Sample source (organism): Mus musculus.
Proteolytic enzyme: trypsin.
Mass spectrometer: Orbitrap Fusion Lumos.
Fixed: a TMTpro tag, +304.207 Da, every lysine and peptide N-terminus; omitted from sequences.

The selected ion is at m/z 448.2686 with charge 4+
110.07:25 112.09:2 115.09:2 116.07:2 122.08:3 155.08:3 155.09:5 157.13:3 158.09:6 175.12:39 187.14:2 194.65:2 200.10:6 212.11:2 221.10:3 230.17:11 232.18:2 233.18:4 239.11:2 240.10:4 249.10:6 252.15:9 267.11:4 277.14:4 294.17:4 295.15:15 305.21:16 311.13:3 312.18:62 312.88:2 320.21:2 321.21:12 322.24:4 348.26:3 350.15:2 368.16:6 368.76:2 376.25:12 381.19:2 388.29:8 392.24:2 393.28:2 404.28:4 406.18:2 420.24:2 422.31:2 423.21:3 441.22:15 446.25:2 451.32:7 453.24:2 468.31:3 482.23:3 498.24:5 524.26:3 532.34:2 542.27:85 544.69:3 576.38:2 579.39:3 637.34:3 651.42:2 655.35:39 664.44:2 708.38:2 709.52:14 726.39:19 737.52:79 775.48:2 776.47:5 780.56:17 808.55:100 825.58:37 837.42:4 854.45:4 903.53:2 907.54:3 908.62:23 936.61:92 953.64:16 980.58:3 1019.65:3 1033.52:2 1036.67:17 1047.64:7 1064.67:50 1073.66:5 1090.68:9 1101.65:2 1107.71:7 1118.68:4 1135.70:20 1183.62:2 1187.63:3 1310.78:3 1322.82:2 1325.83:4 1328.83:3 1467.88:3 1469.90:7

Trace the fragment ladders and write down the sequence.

The 4+ precursor at m/z 448.2686 corresponds to a neutral mass of 1789.045 Da.

y series, C-terminal end first, starting from the mass of water plus a proton (19.018):
y1 175.12: +156.10 = R
y2 312.18: +137.06 = H
y3 441.22: +129.04 = E
y4 542.27: +101.05 = T
y5 655.35: +113.08 = L/I
y6 726.39: +71.04 = A
y7 854.45: +128.06 = Q
From the end of the y ladder to the whole peptide (MH+): 935.60 = residues not identified by this step

Here is the b series, read from the N-terminus and starting from a proton (1.007):
b1 737.52: +736.51 = K(+304.21) with the terminal +304.21
b2 808.55: +71.03 = A
b3 936.61: +128.06 = Q
b4 1064.67: +128.06 = Q
b5 1135.70: +71.03 = A

Matched peptide: KAQQAITEHR. Calculated mass: 1789.046 Da. Caveat: nothing in these steps tells L from I.

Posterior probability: 99%
Ions assigned:
110.07: imm. H
112.09: imm. R-NH3
158.09: y1-NH3
175.12: y1
200.10: AQ internal
212.11: y3-H2O++
239.11: EH-CO internal
249.10: EH-H2O internal
267.11: EH internal
294.17: y2-H2O
295.15: y2-NH3
305.21: whole tag
312.18: y2
350.15: TEH-H2O internal
368.16: TEH internal
423.21: y3-H2O
441.22: y3
524.26: y4-H2O
542.27: y4
637.34: y5-H2O
655.35: y5
708.38: y6-H2O
709.52: a1
726.39: y6
737.52: b1
780.56: a2
808.55: b2
837.42: y7-NH3
854.45: y7
908.62: a3
936.61: b3
1036.67: a4
1047.64: b4-NH3
1064.67: b4
1107.71: a5
1118.68: b5-NH3
1135.70: b5